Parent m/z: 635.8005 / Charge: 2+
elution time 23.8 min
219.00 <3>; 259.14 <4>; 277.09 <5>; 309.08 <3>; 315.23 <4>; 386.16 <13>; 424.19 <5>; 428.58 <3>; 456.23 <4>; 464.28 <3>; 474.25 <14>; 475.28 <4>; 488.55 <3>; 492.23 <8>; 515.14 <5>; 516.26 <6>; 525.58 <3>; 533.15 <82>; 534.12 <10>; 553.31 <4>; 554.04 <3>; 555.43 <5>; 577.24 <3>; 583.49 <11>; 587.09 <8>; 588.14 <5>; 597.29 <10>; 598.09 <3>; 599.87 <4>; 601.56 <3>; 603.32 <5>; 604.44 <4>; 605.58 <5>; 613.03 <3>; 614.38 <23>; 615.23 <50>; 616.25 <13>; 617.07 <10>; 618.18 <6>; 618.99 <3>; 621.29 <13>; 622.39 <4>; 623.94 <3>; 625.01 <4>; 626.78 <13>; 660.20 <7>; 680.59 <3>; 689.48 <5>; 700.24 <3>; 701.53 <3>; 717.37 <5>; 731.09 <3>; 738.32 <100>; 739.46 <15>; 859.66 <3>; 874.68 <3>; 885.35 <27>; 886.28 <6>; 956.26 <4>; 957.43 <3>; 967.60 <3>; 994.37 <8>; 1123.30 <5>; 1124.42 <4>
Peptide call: SNLAFVGGTFEE (secure)
Monoisotopic mass: 1269.5877 Da
Mass error: -1.0 ppm
Matched intensity: 68%
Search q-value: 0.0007
Ions assigned: 277.09 [y2], 424.19 [y3], 738.32 [y7], 885.35 [y8], 956.26 [y9], 315.23 [b3], 386.16 [b4], 533.15 [b5], 689.48 [b7], 994.37 [b10], 259.14 [y2-H2O], 621.29 [y6-H2O], 515.14 [b5-H2O], 516.26 [b5-NH3], 614.38 [b6-H2O], 615.23 [b6-NH3], 626.78 [p-H2O^2], 534.12 [b5 isotope], 616.25 [b6-NH3 isotope], 622.39 [y6-H2O isotope], 739.46 [y7 isotope], 886.28 [y8 isotope], 957.43 [y9 isotope]

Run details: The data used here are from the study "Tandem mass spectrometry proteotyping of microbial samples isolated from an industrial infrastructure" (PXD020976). Microbial isolates from water of two industrial radionuclide storage pools were cultured and identified by tandem mass spectrometry proteotyping (phylopeptidomics). Each isolate proteome was analysed to determine its taxonomy, with no experimental comparison between conditions. Protease for the digest: trypsin. Tandem mass spectra were obtained on LTQ Orbitrap. Fragment m/z values are accurate only to about 0.5.